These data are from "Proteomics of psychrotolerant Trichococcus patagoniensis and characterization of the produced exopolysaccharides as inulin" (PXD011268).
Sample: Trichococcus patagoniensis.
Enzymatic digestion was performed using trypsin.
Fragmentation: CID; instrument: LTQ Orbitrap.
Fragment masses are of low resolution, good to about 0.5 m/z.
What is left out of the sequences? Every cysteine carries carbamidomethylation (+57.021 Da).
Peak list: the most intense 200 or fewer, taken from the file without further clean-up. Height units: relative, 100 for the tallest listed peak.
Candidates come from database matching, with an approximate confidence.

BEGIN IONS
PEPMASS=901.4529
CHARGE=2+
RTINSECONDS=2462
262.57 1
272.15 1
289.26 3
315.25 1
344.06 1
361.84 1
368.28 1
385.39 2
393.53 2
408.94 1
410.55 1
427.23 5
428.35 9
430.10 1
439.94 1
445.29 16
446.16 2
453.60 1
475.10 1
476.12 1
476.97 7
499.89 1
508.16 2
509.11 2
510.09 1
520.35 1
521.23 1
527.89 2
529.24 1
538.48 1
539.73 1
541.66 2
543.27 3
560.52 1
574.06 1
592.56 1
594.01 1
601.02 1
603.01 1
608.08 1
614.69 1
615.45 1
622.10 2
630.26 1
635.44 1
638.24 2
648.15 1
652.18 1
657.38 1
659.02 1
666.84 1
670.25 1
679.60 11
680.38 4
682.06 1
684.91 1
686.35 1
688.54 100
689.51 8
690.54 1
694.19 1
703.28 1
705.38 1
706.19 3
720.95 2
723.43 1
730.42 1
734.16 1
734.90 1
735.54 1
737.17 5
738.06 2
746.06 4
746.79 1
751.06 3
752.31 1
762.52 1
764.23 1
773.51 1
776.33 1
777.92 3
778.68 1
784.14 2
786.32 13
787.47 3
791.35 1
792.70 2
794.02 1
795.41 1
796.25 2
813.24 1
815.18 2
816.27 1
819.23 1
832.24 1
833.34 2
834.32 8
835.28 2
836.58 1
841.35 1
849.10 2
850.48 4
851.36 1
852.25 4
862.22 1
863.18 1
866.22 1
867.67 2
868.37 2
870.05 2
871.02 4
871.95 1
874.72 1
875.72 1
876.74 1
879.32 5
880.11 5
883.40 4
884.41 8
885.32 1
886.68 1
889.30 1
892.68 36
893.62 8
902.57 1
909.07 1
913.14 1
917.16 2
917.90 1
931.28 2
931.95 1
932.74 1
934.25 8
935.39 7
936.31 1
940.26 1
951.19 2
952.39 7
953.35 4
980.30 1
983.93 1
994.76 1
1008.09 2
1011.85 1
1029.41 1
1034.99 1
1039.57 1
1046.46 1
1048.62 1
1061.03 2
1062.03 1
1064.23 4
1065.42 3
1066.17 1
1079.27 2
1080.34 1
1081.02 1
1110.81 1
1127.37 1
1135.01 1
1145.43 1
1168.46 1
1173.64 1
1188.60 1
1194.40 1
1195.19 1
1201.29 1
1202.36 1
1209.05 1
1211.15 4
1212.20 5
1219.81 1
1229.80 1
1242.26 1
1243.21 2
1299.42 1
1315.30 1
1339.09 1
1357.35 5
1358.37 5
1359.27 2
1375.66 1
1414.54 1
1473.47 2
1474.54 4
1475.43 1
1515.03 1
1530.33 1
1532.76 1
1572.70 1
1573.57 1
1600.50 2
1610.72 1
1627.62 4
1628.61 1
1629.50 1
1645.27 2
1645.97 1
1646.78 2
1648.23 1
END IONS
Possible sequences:
- VLVDFFETGAYDRNR (prob. 99%)
Mods: none
Formula: C81H120N22O25
Monoisotopic mass: 1800.8795 Da
Explained intensity: 41%
Bonds covered: 6 of 14
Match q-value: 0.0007
Source protein: Threonine synthase (C8U37_11926, A0A2T5IDU3)
Location: 296-310
Residues whose order the peaks leave open: V1-V3, F5-E7, T8-D12
Ion assignments: y11++ at 688.54; p-H2O++ at 892.68; y3 at 445.29; y13-H2O++ at 786.32; y3-NH3 at 428.35; y7-NH3 at 834.32; y8 at 952.39; b7 at 850.48; y8 iso1 at 953.35; b14 at 1627.62; y12++ at 746.06; y2 at 289.26; y4-NH3 at 543.27; y3 iso1 at 446.16; y7-NH3 iso1 at 835.28; b14 iso1 at 1628.61; b7 iso1 at 851.36